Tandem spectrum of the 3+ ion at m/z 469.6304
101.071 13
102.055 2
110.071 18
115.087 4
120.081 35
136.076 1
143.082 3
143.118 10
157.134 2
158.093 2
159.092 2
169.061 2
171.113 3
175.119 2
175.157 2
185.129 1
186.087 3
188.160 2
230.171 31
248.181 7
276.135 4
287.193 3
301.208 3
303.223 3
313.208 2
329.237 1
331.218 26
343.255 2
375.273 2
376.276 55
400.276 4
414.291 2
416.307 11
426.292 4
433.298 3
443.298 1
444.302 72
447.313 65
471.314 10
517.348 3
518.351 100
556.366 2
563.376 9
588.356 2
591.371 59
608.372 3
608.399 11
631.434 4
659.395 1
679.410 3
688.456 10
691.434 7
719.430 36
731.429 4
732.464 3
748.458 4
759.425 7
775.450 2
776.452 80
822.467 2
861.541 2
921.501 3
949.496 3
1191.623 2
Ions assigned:
- y1 +K(+229.16), 376.276
- y2 +A, 447.313
- y3 +A, 518.351
- y4 +I, 631.434
- y5 +G, 688.456
- b1 +(+229.16)-T, 331.218
- b2 +I, 444.302
- b3 +F, 591.371
- b4 +Q, 719.430
- b5 +G, 776.452
- b2-H2O, 426.292
- b5-NH3, 759.425
- a1, 303.223
- a2, 416.307
- a3, 563.376
- a4, 691.434
- a5, 748.458
- int(AA-CO), 115.087
- int(AA), 143.082
- int(GI-CO), 143.118
- int(IA-CO), 157.134
- int(QG-CO), 158.093
- int(GI), 171.113
- int(IA), 185.129
- int(QG), 186.087
- int(FQ), 276.135
- imm Q, 101.071
- imm F, 120.081
- cleaved tag, 230.171
Shortlist:
- (+229.16)-TIFQGIAAK(+229.16): confident
PTMs: a TMT 6/10/11-plex tag on the N-terminus and a TMT 6/10/11-plex tag on K9
Molecular formula: C60[13C]8H113N13[15N]2O16
Calculated mass: 1405.8699 Da
Precursor error: -0.4 ppm
Explained intensity: 85%
Backbone bonds with an ion: 8 of 8
Residues the ladder does not order: none

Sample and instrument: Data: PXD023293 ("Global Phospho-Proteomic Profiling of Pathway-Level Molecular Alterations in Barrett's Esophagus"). The material is from Homo sapiens. Sample conditions: material: esophageal biopsy; multiplexed: Barrett's esophagus, paired adjacent normal and non-Barrett's control biopsies. The digesting enzyme was trypsin. Instrument of acquisition: Q Exactive HF-X. Fragments with a clear isotope pattern were recalculated as singly charged ions.